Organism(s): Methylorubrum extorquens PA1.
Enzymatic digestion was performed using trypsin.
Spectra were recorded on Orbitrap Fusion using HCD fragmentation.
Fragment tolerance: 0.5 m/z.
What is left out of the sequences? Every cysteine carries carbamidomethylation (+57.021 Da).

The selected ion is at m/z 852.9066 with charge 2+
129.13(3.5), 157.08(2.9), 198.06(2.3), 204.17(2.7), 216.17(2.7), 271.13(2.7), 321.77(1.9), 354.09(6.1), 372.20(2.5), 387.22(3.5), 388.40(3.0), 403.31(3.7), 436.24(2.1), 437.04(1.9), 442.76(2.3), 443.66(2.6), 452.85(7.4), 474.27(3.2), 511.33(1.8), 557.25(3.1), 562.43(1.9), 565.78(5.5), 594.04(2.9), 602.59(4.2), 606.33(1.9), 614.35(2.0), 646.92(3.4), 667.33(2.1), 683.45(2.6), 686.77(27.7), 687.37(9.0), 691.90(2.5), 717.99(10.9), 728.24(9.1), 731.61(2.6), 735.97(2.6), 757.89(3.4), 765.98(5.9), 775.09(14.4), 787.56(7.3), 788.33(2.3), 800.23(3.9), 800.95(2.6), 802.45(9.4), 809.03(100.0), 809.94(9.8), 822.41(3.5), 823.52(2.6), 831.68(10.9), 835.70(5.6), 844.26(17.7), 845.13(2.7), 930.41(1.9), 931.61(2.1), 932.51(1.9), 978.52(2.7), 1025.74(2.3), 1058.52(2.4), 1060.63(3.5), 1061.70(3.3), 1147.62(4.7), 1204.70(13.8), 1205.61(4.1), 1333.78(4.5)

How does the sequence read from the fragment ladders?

Precursor m/z 852.9066, charge 2+, neutral mass 1703.799 Da.

y series, read from the C-terminus, starting from water plus a proton (19.018):
y2 204.17: +185.15 = possibly A + N, or G + K/Q (order not shown)
y4 403.31: +199.14 = possibly A + K/Q (order not shown)
y5 474.27: +70.96 = A
y? 602.59: +128.32 = possibly K/Q, or A + G (order not shown)
y? 731.61: +129.02 = E
y? 802.45: +70.84 = A
y? 931.61: +129.16 = E
y? 1060.63: +129.02 = E
y? 1147.62: +86.99 = S
y? 1204.70: +57.08 = G
y? 1333.78: +129.08 = E
What remains between the final y ion and the whole peptide (MH+)? 371.03 = a gap, left open

Starting from a proton (1.007), the b series reads from the N-terminus:
b? 157.08: +156.07 = possibly R, or G + V (order not shown)
b? 271.13: +114.05 = N
b? 372.20: +101.07 = T

From these steps alone: <gap 156.07>NTEGSEEAE<gap 128.32>A<gap 199.14><gap 185.15>.

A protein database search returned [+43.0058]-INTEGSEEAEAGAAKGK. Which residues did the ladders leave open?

- [+43.0058]-I: calculated 156.090, observed 156.07
- AG: calculated 128.059, observed 128.32
- AK: calculated 199.132, observed 199.14
- GK: calculated 185.116, observed 185.15
The peptide's calculated mass is 1703.796 Da.

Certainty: 85%
Annotated peaks: 157.08 b1, 204.17 y2, 271.13 b2, 372.20 b3, 403.31 y4, 474.27 y5, 602.59 y7, 717.99 y15(2+), 731.61 y8, 775.09 y16(2+), 802.45 y9, 844.26 precursor-H2O(2+), 931.61 y10, 1060.63 y11, 1147.62 y12, 1204.70 y13, 1205.61 y13 M+1, 1333.78 y14